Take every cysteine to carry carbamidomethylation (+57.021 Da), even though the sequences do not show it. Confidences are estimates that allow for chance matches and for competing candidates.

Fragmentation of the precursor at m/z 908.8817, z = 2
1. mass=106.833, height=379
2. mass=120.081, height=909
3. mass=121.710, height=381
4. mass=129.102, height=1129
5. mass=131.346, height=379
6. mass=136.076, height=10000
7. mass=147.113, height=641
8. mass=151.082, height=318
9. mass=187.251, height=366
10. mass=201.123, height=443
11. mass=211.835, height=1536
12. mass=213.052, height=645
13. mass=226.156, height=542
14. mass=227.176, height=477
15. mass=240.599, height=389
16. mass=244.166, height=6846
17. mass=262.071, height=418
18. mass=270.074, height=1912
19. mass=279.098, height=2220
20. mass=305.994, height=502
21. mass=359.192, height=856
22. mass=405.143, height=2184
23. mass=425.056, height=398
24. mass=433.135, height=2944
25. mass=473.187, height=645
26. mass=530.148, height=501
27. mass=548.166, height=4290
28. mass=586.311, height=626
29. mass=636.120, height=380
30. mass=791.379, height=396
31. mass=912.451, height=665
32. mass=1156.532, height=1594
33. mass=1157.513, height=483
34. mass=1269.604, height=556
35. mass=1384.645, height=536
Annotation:
  147.113 y_1
  244.166 y_2
  359.192 y_3
  586.311 y_5
  912.451 y_7
  1156.532 y_9
  1269.604 y_10
  1384.645 y_11
  213.052 b_2
  270.074 b_3
  433.135 b_4
  548.166 b_5
  129.102 y_1-H2O
  226.156 y_2-H2O
  530.148 b_5-H2O
  405.143 a_4
  279.098 internal YD
  473.187 internal DIED
  136.076 immonium Y
Call: DN(-17.03)GYDIEDYYNIDPK, 75%
Neutral mass: 1815.749 Da

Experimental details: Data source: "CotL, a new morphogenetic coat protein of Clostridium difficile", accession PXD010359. The sample was sourced from Clostridioides difficile 630. Conditions of this sample: strain: 630; material: spores; extract: total spore proteins, urea 8 M. For digestion, trypsin was used. Instrument: Q Exactive HF; fragmentation: HCD.